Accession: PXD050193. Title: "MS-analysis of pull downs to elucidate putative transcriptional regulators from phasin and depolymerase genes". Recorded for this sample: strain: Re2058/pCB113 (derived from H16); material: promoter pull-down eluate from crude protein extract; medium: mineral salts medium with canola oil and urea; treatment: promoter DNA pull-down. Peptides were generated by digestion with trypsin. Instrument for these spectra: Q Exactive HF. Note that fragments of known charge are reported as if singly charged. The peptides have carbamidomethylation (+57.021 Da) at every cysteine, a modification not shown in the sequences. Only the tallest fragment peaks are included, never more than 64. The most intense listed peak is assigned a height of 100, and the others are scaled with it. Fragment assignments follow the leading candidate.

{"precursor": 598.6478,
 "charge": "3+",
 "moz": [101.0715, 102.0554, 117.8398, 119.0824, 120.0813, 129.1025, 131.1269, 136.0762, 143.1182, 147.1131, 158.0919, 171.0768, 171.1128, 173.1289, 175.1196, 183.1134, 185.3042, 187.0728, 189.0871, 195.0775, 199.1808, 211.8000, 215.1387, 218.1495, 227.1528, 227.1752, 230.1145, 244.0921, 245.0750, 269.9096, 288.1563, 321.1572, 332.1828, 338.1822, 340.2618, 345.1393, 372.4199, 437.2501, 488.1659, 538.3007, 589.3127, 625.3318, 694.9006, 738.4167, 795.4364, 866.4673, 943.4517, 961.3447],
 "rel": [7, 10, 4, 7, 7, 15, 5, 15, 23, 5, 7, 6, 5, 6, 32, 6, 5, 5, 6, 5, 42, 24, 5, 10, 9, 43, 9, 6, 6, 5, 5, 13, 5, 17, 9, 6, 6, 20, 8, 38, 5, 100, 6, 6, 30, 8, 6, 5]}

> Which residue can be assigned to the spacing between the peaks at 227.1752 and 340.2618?
They sit 113.0866 apart, and that matches leucine or isoleucine (L/I) (residue mass 113.0841).

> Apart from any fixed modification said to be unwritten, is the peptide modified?
No modifications to list.

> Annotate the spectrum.
* 101.0715 = immonium Q
* 102.0554 = immonium E
* 136.0762 = immonium Y
* 143.1182 = GL-CO internal
* 158.0919 = y(1)-NH3
* 171.0768 = ST-H2O internal
* 171.1128 = GL internal
* 175.1196 = y(1)
* 187.0728 = DA internal
* 189.0871 = ST internal
* 199.1808 = a(2)
* 215.1387 = LT internal
* 227.1752 = b(2)
* 230.1145 = TQ internal
* 244.0921 = QD internal
* 245.0750 = DE internal
* 288.1563 = STV internal
* 321.1572 = y(2)-NH3
* 338.1822 = y(2)
* 340.2618 = b(3)
* 345.1393 = TQD internal
* 437.2501 = y(3)
* 488.1659 = QDED internal
* 538.3007 = y(4)
* 625.3318 = y(5)
* 738.4167 = y(6)
* 795.4364 = y(7)
* 866.4673 = y(8)

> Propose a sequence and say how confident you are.
1. ILLTQDEDAGLSTVYR [99%]

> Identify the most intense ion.
Assignment for m/z 625.3318: y(5), i.e. the last 5 residues (STVYR), charge 1+.